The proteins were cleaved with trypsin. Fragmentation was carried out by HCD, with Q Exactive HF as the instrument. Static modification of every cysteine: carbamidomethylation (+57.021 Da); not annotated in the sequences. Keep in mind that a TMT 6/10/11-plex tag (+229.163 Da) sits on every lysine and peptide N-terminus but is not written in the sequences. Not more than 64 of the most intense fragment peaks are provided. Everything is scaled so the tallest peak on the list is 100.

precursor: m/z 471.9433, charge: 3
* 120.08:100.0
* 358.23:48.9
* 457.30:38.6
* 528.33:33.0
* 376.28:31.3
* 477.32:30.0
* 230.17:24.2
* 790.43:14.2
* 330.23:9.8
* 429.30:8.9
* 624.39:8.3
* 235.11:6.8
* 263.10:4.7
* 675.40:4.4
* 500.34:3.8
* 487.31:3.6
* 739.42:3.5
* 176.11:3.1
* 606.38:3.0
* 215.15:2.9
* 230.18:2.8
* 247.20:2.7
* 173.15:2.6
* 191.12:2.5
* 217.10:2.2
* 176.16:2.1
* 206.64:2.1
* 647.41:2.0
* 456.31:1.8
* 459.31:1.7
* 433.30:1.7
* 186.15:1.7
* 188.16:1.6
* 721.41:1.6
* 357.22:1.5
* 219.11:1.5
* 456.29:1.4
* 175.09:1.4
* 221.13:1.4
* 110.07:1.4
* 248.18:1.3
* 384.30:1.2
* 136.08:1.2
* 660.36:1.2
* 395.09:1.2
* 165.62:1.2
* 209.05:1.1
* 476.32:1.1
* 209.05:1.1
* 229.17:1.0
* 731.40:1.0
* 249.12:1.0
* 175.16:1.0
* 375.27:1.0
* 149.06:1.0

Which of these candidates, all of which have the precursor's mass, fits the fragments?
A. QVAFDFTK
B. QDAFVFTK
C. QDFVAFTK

Option A, QVAFDFTK.

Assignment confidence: 99%
What each peak is:
mz,ion
120.08,Imm-F
191.12,int. AF-CO
219.11,int. AF
221.13,int. FT-CO
230.17,cleaved tag
235.11,int. FD-CO
249.12,int. FT
263.10,int. FD
330.23,a1
358.23,b1
376.28,y1
429.30,a2
457.30,b2
459.31,y2-H2O
477.32,y2
500.34,a3
528.33,b3
606.38,y3-H2O
624.39,y3
647.41,a4
675.40,b4
721.41,y4-H2O
739.42,y4
790.43,b5